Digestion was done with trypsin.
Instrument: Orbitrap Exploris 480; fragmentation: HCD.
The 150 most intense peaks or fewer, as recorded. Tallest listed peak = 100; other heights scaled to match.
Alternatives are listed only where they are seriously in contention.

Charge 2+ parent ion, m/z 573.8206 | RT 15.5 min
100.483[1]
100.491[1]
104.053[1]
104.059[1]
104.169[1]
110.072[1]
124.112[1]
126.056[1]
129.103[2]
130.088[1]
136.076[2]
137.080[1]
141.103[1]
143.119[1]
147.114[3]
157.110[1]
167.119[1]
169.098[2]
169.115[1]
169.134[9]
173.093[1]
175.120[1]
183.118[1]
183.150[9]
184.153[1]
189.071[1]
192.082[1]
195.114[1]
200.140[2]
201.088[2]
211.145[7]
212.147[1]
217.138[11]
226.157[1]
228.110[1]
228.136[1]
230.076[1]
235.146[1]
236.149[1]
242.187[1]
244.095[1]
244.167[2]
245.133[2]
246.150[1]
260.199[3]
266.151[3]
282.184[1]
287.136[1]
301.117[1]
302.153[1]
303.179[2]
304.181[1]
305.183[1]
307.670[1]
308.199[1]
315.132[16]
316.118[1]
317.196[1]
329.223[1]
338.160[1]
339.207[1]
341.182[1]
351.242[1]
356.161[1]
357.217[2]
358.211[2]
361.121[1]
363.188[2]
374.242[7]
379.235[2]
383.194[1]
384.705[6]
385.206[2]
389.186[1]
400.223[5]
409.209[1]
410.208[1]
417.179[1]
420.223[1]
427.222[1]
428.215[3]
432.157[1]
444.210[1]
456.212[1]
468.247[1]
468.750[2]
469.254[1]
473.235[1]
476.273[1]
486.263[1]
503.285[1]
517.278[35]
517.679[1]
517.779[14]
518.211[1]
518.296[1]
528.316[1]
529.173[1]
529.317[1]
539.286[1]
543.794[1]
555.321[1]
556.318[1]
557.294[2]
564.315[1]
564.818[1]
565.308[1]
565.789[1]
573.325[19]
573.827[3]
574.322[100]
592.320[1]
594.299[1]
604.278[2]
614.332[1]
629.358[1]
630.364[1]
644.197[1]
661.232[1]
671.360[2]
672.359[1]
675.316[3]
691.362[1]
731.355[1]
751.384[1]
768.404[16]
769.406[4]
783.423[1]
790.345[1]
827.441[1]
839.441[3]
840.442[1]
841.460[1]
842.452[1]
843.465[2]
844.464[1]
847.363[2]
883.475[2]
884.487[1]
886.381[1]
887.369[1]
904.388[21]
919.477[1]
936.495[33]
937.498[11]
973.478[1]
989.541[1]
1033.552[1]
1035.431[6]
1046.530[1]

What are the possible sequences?
LPPAPGPAEAAR
Estimated probability: 0.99

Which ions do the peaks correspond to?
  175.120 y(1)
  317.196 y(3)
  517.278 y(5)
  614.332 y(6)
  307.670 y(6)^2+
  671.360 y(7)
  768.404 y(8)
  384.705 y(8)^2+
  839.441 y(9)
  420.223 y(9)^2+
  936.495 y(10)
  468.750 y(10)^2+
  1033.552 y(11)
  211.145 b(2)
  308.199 b(3)
  379.235 b(4)
  157.110 y(1)-H2O
  751.384 y(8)-NH3
  919.477 y(10)-NH3
  883.475 b(10)-H2O
  183.150 a(2)
  351.242 a(4)
  564.818 precursor-H2O^2+
  565.308 precursor-NH3^2+
  141.103 int(PA-CO)
  167.119 int(PP-CO)
  169.098 int(PA)
  173.093 int(AE-CO)
  195.114 int(PP)
  201.088 int(AE)
  266.151 int(PPA)
  184.153 a(2) M+1
  212.147 b(2) M+1
  385.206 y(8)^2+ M+1
  469.254 y(10)^2+ M+1
  672.359 y(7) M+1
  769.406 y(8) M+1
  840.442 y(9) M+1
  937.498 y(10) M+1
Further peaks fit a co-eluting peptide: IMGGDAMDNPK/2 at m/z 574.76, with y(1) 147.114, y(2) 244.167, b(2) 245.133, b(3) 302.153, y(3) 358.211, y(4) 473.235, y(5) 604.278, y(6) 675.316, y(7) 790.345, y(8) 847.363, y(9) 904.388, y(10) 1035.431